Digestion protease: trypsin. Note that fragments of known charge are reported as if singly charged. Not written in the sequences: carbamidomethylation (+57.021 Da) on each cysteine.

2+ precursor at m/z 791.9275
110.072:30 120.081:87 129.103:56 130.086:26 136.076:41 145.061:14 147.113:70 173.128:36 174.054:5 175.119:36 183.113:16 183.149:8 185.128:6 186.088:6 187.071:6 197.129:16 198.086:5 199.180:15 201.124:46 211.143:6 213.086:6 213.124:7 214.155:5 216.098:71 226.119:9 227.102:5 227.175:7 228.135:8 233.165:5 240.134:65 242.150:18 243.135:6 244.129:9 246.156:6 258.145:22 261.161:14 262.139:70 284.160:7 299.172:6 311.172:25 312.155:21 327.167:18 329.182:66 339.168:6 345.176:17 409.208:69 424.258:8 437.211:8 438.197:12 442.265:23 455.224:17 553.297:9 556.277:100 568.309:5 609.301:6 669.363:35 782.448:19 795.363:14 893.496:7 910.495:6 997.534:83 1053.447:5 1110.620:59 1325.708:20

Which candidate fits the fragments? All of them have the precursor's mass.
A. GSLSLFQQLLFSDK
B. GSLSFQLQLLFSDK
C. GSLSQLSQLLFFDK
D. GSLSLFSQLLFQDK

Candidate C, GSLSQLSQLLFFDK. b and y ions matched to peaks: 6 for A, 6 for B, 13 for C and 6 for D.

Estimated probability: 99%
Assigned peaks: y(1) +K 147.113, y(2) +D 262.139, y(3) +F 409.208, y(4) +F 556.277, y(5) +L 669.363, y(6) +L 782.448, y(7) +Q 910.495, y(8) +S 997.534, y(9) +L 1110.620, y(11) +SQ 1325.708, b(2) +GS 145.061, b(3) +L 258.145, b(4) +S 345.176, y(1)-H2O 129.103, y(1)-NH3 130.086, y(2)-H2O 244.129, b(3)-H2O 240.134, b(4)-H2O 327.167, b(5)-H2O 455.224, b(6)-H2O 568.309, int(SL-CO) 173.128, int(SL-H2O) 183.113, int(SQ-H2O) 198.086, int(LL-CO) 199.180, int(SL) 201.124, int(QL-CO) 214.155, int(SQ) 216.098, int(LL) 227.175, int(LF-CO) 233.165, int(QL) 242.150, int(LF) 261.161, int(LSQ-H2O) 311.172, int(LSQ) 329.182, int(LSQL) 442.265, immonium F 120.081